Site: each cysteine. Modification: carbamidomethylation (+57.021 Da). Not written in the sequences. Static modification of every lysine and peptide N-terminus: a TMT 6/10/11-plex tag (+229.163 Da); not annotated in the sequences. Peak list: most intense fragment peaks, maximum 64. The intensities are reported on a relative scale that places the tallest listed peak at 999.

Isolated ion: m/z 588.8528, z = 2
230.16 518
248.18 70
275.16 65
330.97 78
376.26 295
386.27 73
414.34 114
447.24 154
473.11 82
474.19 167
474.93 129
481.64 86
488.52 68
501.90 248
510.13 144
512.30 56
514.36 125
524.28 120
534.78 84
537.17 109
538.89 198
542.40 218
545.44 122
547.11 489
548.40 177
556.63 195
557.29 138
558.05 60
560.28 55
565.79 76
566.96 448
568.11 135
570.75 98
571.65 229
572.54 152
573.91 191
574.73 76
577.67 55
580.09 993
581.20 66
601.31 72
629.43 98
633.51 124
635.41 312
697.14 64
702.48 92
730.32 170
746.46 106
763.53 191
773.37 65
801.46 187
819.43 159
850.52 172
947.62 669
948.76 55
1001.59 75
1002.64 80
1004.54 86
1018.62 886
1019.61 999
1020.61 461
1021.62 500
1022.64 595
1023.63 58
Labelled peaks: 376.26 = y1 +K, 447.24 = y2 +A, 548.40 = y3 +T, 635.41 = y4 +S, 763.53 = y5 +Q, 850.52 = y6 +S, 414.34 = b2 +PS, 542.40 = b3 +Q, 629.43 = b4 +S, 730.32 = b5 +T, 801.46 = b6 +A, 746.46 = y5-NH3, 524.28 = b3-H2O, 386.27 = a2, 514.36 = a3, 601.31 = a4, 773.37 = a6, 580.09 = p-H2O++
Potential peptides:
1) PSQSTAK [confident, 99%]
Intensity explained: 28%
Cleavages seen: 6 of 6

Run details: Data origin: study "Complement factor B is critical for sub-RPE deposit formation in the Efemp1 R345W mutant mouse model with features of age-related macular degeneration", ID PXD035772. The sample was sourced from Mus musculus. The study tests whether alternative complement pathway factor B (Cfb) is needed for sub-RPE deposit formation in Efemp1 R345W knock-in mice, a model with features of age-related macular degeneration. Eye proteomes from aged mice of different genotypes were compared by TMT11 multiplexed quantitative proteomics. All runs are fractions of one pooled labelled sample. The peptides come from proteins digested with trypsin. Instrument: Orbitrap Fusion Lumos; fragmentation: CID. Expect fragment mass errors of up to 0.5 m/z.